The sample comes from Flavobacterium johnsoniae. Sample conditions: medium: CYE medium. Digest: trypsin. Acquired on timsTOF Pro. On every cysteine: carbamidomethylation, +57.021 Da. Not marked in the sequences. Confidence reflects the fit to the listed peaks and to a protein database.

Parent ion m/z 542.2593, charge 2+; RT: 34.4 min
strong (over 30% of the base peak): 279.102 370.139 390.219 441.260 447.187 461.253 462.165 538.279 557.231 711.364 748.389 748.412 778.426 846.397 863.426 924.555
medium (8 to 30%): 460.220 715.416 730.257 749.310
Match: GYDLNNIM(ox)K (90%)
Mods: oxidation on M8
Molecular formula: C46H74N12O16S
Error: -2.4 ppm
Share of listed intensity explained: 24%
Organism: Flavobacterium johnsoniae
Observed mass: 1082.504 Da
Fragment assignments: {"748.412": "y6", "863.426": "y7", "846.397": "y7-NH3"}